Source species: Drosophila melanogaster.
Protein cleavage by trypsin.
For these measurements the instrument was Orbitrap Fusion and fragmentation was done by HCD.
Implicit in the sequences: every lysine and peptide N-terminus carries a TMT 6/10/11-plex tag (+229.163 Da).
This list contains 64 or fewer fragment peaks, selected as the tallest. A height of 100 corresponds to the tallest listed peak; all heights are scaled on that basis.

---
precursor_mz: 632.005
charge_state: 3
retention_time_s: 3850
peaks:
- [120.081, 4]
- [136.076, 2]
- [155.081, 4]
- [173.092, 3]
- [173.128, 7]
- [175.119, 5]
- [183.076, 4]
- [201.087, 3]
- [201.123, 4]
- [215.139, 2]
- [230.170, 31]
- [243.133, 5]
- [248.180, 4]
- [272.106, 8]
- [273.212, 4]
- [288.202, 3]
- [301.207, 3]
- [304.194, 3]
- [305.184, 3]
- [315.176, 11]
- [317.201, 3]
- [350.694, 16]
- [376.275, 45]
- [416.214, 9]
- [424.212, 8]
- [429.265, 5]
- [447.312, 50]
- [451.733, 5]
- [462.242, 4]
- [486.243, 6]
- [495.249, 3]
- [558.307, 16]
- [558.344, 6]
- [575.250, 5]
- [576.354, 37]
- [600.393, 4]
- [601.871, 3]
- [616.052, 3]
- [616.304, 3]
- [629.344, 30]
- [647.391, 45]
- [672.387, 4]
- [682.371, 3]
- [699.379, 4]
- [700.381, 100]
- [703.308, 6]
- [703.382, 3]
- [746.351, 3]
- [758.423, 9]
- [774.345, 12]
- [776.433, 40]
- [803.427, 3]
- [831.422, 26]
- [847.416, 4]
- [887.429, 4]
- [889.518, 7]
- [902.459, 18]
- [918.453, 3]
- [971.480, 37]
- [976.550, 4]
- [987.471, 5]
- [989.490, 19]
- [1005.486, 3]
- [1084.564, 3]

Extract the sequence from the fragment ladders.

For precursor m/z 632.005 and charge 3+: neutral mass 1892.993 Da.

y ions read from the C-terminal end; the starting point is water plus a proton (19.018):
y1 376.275: +357.257 = K(+229.16)
y2 447.312: +71.037 = A
y3 576.354: +129.042 = E
y4 647.391: +71.037 = A
y5 776.433: +129.042 = E
y6 889.518: +113.085 = L/I
y7 976.550: +87.032 = S
Remainder from the last y ion to MH+: 917.45 = a gap (residues unknown)

b fragments, read from the N-terminus, starting with one proton (1.007):
b1 301.207: +300.200 = A with the terminal +229.16
b2 429.265: +128.058 = Q
b3 558.307: +129.042 = E
b4 629.344: +71.037 = A
b5 700.381: +71.037 = A
b6 847.416: +147.035 = M(+15.99)
b7 918.453: +71.037 = A
b8 1005.486: +87.033 = S

The sequence assigned to this spectrum is AQEAAM(ox)ASIEAEAK, and its computed mass is 1892.992 Da. The masses do not tell L from I, so that choice is not read from the ladders.

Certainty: almost certain
Labelled peaks: internal EA-CO at 173.092, internal SI-CO at 173.128, internal EA-H2O at 183.076, internal EA at 201.087, internal SI at 201.123, internal IE-CO at 215.139, whole tag at 230.170, internal IE at 243.133, a(1) at 273.212, b(1) at 301.207, y(1) at 376.275, b(2) at 429.265, y(2) at 447.312, b(3) at 558.307, y(3)-H2O at 558.344, y(3) at 576.354, b(4) at 629.344, y(4) at 647.391, a(5) at 672.387, b(5)-H2O at 682.371, b(5) at 700.381, y(5)-H2O at 758.423, y(5) at 776.433, b(6) at 847.416, y(6) at 889.518, b(7) at 918.453, y(7) at 976.550, b(8)-H2O at 987.471, b(8) at 1005.486